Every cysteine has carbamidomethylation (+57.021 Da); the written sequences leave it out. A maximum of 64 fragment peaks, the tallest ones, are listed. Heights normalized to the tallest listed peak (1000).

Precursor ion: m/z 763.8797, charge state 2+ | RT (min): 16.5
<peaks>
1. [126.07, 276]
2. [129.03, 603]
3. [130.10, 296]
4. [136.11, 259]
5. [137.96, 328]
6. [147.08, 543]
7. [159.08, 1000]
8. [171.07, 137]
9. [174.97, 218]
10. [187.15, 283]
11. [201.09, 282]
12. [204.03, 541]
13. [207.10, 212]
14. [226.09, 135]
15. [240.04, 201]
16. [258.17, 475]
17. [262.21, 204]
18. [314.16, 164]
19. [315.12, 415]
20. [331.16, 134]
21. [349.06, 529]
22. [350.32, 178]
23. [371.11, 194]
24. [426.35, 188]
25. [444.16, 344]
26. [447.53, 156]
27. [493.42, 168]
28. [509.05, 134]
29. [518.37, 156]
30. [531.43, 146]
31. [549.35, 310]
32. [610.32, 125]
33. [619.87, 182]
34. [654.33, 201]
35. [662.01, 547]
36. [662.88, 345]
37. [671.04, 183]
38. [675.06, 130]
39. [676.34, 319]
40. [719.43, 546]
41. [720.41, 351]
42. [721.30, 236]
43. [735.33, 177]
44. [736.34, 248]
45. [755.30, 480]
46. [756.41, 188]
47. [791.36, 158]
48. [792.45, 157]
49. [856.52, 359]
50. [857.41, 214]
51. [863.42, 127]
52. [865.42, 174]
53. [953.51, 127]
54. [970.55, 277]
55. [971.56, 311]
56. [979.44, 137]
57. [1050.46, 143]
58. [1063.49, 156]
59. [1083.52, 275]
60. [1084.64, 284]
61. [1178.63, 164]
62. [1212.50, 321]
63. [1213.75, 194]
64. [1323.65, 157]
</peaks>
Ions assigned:
ion	m/z
y1-H2O	129.03
y1	147.08
a2	159.08
b2	187.15
y2	262.21
b3	315.12
y3-H2O	331.16
y3	349.06
b4-H2O	426.35
b4	444.16
y5	549.35
b6-NH3	654.33
y6 or y12-H2O^2+	662.01
y12^2+ or b6	671.04
y7	719.43
parent-H2O^2+	755.30
b7-NH3	791.36
y8	856.52
y8 13C	857.41
b8	865.42
y9	970.55
y10	1083.52
b11	1178.63
y11	1212.50
y12-NH3	1323.65
Ranking: {"SVQELNHGLAESDK": 0.99}
Mods: none
Chemical formula: C63H103N19O25
Error: +5.0 ppm
Cleavages seen: 11 of 13
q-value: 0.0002
Order not shown by the fragments: S1-V2, A10-E11

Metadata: Organism(s): Sus scrofa domesticus. Recorded for this sample: strain: Yorkshire; material: seminal plasma extracellular vesicles; extract: ultracentrifugation-isolated vesicles, urea lysis, FASP trypsin digest. Proteolysis was carried out with trypsin. Which instrument and fragmentation? Orbitrap Fusion and HCD. MS2 resolution: low (0.5 m/z tolerance).